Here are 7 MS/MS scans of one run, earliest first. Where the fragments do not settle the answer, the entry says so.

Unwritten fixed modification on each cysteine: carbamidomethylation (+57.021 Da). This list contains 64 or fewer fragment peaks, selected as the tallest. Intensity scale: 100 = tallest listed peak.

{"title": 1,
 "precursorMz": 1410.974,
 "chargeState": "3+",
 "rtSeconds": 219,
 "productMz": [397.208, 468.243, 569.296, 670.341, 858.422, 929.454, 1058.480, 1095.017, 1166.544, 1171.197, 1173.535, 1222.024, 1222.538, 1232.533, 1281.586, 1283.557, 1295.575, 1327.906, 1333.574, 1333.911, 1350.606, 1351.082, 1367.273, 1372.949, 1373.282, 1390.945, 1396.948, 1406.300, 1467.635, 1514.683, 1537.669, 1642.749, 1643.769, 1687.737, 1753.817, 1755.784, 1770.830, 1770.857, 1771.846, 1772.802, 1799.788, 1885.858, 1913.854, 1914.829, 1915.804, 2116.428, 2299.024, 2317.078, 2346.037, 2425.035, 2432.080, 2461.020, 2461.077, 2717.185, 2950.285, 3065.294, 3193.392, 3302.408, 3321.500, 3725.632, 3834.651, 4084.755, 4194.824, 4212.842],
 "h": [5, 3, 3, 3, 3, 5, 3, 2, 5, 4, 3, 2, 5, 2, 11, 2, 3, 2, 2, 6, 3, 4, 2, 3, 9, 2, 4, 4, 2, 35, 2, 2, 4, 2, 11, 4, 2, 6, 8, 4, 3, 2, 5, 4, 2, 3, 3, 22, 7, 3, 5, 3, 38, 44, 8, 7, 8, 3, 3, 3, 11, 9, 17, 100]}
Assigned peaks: no assignments
Rank 1: no peptide assigned

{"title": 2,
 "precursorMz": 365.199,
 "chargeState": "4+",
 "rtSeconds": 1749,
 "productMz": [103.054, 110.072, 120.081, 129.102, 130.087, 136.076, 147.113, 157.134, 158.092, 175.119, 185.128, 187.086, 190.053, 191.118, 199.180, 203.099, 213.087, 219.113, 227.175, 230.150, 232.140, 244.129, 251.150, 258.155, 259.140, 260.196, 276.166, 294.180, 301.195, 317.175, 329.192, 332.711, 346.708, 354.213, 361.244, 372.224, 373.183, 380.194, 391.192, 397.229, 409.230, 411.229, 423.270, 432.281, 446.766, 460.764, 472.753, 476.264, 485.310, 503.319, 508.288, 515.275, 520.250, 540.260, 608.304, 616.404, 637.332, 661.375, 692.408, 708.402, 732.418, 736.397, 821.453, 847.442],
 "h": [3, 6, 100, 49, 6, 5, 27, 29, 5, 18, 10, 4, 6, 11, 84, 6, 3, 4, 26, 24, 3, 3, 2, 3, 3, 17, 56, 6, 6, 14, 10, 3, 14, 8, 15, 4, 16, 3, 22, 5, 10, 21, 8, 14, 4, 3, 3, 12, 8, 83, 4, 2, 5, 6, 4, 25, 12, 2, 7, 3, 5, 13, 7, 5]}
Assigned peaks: y(1) = 147.113, y(2) = 260.196, y(12)(2+) = 637.332, b(2) = 185.128, y(1)-H2O = 129.102, y(1)-NH3 = 130.087, a(2) = 157.134
Rank 1: LAMAGDPGEISRLK
Estimated confidence: 45%
Other possibilities: something else (55%)

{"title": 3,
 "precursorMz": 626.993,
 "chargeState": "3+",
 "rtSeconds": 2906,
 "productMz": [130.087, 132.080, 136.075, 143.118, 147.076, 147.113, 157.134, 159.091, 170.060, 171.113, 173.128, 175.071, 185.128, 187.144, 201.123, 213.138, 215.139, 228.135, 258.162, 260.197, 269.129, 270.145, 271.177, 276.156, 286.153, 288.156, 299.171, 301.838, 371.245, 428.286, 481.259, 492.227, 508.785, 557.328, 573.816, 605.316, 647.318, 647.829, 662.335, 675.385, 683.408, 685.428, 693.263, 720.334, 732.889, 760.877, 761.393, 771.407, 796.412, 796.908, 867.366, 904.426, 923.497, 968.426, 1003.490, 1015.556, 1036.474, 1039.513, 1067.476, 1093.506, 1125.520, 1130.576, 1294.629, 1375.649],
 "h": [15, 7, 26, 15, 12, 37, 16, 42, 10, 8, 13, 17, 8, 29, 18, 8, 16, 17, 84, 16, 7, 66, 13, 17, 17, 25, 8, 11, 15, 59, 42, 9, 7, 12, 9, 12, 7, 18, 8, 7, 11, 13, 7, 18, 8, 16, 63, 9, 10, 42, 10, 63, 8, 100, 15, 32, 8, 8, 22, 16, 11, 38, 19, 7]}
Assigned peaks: no assignments
Rank 1: no reliable match

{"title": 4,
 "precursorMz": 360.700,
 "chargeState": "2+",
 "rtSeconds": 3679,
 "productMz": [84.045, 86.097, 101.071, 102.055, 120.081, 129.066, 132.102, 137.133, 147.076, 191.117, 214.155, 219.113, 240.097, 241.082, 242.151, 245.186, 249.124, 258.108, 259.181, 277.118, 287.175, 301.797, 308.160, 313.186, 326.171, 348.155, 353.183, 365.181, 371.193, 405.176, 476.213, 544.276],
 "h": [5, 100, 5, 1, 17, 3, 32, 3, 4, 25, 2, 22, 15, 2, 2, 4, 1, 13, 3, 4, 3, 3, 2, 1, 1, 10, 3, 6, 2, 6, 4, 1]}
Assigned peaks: no assignments
Rank 1: not identified

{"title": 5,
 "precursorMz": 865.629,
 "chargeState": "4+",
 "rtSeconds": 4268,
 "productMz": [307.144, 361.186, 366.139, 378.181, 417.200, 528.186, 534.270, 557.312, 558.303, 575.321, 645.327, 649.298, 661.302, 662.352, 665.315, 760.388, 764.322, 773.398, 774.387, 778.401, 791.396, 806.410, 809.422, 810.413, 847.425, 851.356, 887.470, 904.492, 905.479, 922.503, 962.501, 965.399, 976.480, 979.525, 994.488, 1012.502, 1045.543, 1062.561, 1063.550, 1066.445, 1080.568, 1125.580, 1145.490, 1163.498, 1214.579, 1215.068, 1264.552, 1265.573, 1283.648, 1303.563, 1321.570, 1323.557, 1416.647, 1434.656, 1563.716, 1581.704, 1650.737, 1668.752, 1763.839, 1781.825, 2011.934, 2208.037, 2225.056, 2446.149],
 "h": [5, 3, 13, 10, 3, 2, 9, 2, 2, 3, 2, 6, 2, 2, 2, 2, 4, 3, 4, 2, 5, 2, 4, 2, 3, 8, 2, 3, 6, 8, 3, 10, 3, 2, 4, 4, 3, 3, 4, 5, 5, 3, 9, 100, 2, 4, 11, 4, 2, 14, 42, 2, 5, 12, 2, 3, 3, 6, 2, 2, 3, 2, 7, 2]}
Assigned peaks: no assignments
Rank 1: unidentified

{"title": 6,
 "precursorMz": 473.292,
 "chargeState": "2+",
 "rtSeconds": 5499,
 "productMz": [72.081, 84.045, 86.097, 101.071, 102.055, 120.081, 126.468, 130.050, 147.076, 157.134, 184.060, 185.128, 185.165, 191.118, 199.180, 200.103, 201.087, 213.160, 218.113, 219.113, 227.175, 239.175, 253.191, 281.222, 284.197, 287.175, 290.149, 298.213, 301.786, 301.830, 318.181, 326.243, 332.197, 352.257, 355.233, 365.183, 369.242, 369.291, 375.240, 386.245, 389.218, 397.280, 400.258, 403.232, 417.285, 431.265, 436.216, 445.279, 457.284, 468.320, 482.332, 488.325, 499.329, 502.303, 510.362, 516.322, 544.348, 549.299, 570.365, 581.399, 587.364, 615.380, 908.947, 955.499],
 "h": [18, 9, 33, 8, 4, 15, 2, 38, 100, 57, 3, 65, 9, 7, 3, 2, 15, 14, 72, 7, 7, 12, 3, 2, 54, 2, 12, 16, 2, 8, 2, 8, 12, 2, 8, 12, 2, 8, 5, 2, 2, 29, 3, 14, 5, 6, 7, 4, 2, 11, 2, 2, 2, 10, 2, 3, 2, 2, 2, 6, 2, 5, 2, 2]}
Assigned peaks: no assignments
Rank 1: no peptide assigned

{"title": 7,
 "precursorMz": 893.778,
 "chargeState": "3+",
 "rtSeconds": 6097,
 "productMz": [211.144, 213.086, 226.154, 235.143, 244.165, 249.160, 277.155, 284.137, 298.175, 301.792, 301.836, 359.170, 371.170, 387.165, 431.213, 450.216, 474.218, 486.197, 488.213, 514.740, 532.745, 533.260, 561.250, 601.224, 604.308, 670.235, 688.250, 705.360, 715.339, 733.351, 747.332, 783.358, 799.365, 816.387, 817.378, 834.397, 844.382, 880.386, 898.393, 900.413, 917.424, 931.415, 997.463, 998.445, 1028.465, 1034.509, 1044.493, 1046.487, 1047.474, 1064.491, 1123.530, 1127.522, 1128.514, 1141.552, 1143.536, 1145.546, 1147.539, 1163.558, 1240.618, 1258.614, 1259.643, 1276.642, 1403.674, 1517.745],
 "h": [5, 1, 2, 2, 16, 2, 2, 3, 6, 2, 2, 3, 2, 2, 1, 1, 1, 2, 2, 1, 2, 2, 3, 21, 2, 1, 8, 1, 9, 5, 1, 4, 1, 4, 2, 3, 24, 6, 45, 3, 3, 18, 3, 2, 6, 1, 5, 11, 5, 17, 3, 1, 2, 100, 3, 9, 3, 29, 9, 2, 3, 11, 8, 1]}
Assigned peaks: no assignments
Rank 1: no reliable match

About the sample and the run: Origin (species): Sordaria macrospora. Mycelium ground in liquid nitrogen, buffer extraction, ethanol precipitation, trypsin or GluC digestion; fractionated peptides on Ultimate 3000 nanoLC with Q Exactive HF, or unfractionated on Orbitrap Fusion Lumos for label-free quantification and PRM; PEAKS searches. Conditions of this sample: strain: R19027 (wild type); genotype: wild type; genome: PRJNA391581; material: mycelium; time: 7 days; medium: BMM liquid medium; method: trypsin digestion, pH 8. Proteins were cut into peptides with trypsin.